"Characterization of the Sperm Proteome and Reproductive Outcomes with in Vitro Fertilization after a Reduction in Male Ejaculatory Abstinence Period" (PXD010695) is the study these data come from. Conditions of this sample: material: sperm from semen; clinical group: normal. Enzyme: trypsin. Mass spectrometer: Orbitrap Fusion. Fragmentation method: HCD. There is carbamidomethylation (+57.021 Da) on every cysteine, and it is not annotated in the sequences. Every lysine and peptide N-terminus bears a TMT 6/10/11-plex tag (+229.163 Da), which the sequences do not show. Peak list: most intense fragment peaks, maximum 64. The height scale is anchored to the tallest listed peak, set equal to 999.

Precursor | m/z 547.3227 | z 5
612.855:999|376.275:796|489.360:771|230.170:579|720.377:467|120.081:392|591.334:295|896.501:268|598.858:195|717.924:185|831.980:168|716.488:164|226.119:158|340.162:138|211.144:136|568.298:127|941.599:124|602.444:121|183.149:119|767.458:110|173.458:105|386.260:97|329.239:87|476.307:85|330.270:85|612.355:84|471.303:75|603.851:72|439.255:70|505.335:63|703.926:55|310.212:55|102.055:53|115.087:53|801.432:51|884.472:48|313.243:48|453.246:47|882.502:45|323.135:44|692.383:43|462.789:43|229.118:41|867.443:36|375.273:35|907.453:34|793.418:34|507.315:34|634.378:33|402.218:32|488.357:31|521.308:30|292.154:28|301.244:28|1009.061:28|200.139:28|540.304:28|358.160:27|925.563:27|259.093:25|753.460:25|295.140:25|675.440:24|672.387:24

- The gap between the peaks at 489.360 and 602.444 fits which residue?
  That is a gap of 113.084, so it matches leucine or isoleucine (L/I) (residue mass 113.084).

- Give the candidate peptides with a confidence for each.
  VFDEFKPLVEEPQNLIK
ID confidence: firm

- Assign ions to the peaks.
  376.275: y1; 489.360: y2; 602.444: y3; 716.488: y4; 941.599: y6; 471.303: y6²⁺; 329.239: b1; 476.307: b2; 591.334: b3; 720.377: b4; 867.443: b5; 612.855: b6²⁺; 717.924: b8²⁺; 767.458: b9²⁺; 831.980: b10²⁺; 896.501: b11²⁺; 1009.061: b13²⁺; 462.789: y6-NH3²⁺; 603.851: b6-H2O²⁺; 301.244: a1; 692.383: a4; 183.149: internal-PL-CO; 211.144: internal-PL; 226.119: internal-PQ; 229.118: internal-VE; 259.093: internal-EE; 310.212: internal-PLV; 340.162: internal-PQN; 358.160: internal-VEE; 439.255: internal-PLVE; 453.246: internal-PQNL; 505.335: internal-FK; 568.298: internal-PLVEE; 634.378: internal-EFK; 102.055: imm E; 120.081: imm F; 230.170: cleaved tag

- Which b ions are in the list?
  b1, b2, b3, b4, b5, b6, b8, b9, b10, b11 and b13.

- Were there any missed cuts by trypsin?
  There are none.

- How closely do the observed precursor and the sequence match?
  Calculated m/z 547.3227 implies an error of +0.1 ppm.